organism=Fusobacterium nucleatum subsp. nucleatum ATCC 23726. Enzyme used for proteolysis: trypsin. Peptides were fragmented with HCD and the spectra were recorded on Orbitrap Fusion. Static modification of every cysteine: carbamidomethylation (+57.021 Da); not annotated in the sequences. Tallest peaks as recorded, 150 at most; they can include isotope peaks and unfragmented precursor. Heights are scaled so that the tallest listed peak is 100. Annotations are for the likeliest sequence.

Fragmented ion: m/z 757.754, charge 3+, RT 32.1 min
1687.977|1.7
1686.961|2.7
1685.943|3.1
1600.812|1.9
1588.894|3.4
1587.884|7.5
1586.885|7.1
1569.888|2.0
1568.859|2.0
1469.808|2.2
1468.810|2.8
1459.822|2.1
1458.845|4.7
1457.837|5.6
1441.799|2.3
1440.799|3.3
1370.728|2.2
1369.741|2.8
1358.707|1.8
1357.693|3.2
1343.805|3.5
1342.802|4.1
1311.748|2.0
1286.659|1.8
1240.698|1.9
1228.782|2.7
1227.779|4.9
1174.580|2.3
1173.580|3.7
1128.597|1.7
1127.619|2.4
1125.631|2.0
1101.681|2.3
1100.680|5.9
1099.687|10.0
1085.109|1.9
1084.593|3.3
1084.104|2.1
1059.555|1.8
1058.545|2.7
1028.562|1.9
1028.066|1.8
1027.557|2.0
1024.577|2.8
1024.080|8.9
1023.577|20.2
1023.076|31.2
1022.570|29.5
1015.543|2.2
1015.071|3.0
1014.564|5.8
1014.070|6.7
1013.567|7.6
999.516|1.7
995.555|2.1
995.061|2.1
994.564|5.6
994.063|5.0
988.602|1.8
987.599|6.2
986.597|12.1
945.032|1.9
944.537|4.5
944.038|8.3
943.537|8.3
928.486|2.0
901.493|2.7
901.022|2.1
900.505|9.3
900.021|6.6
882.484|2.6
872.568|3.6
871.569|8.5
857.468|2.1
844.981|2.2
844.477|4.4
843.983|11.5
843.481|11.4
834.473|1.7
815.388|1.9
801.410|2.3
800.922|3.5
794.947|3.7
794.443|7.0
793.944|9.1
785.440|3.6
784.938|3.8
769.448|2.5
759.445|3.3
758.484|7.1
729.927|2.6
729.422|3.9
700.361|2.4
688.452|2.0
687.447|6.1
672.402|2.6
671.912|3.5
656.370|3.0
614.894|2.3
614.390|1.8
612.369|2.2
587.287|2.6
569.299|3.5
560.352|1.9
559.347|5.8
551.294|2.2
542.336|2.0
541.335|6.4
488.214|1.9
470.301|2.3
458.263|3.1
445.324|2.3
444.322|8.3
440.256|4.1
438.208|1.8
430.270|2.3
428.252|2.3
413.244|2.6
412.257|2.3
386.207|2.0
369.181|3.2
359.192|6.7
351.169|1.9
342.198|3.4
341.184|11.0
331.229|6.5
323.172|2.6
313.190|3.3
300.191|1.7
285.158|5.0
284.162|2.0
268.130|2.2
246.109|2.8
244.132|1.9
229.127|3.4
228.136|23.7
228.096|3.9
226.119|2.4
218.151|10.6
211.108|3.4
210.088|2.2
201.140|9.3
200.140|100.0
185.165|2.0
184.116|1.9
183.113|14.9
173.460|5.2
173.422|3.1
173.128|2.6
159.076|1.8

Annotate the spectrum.
  218.151 y2 +AK
  444.322 y4 +LL
  559.347 y5 +D
  687.447 y6 +K
  871.569 y8 +LA
  986.597 y9 +D
  1099.687 y10 +L
  1227.779 y11 +K
  614.390 y11^2
  1342.802 y12 +D
  671.912 y12^2
  1457.837 y13 +D
  729.422 y13^2
  1586.885 y14 +E
  793.944 y14^2
  1685.943 y15 +V
  843.481 y15^2
  900.021 y16^2 +L
  943.537 y17^2 +S
  994.063 y18^2 +T
  1022.570 y19^2 +G
  228.136 b2 +NI
  285.158 b3 +G
  386.207 b4 +T
  1027.557 b19^2
  541.335 y5-H2O
  1440.799 y13-NH3
  1568.859 y14-H2O
  784.938 y14-H2O^2
  834.473 y15-H2O^2
  1013.567 y19-H2O^2
  211.108 b2-NH3
  268.130 b3-NH3
  369.181 b4-NH3
  569.299 b6-NH3
  200.140 a2
  159.076 internal-GT
  244.132 internal-DK
  246.109 internal-GTS
  413.244 internal-LDLA
  428.252 internal-DLAK
  470.301 internal-KLDL
  445.324 y4 isotope
  542.336 y5-H2O isotope
  560.352 y5 isotope
  614.894 y11^2 isotope
  688.452 y6 isotope
  729.927 y13^2 isotope
  785.440 y14-H2O^2 isotope
  794.443 y14^2 isotope
  794.947 y14^2 2nd isotope
  843.983 y15^2 isotope
  844.477 y15^2 2nd isotope
  844.981 y15^2 3rd isotope
  872.568 y8 isotope
  944.038 y17^2 isotope
  944.537 y17^2 2nd isotope
  945.032 y17^2 3rd isotope
  987.599 y9 isotope
  988.602 y9 2nd isotope
  994.564 y18^2 isotope
  995.061 y18^2 2nd isotope
  995.555 y18^2 3rd isotope
  1014.070 y19-H2O^2 isotope
  1014.564 y19-H2O^2 2nd isotope
  1015.071 y19-H2O^2 3rd isotope
  1023.076 y19^2 isotope
  1023.577 y19^2 2nd isotope
  1024.080 y19^2 3rd isotope
  1028.066 b19^2 isotope
  1028.562 b19^2 2nd isotope
  1100.680 y10 isotope
  1101.681 y10 2nd isotope
  1228.782 y11 isotope
  1343.805 y12 isotope
  1441.799 y13-NH3 isotope
  1458.845 y13 isotope
  1587.884 y14 isotope
  1588.894 y14 2nd isotope
  1686.961 y15 isotope
  1687.977 y15 2nd isotope

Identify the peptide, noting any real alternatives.
NIGTSLVEDDKLDLAKDLLAK
Match probability: 99%
Could also be: none close

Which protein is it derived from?
Phosphoglycerate kinase (pgk, Q8RFN7), residues 239 to 259.

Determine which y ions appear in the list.
y2, y4, y5, y6, y8, y9, y10, y11, y12, y13, y14, y15, y16, y17, y18 and y19.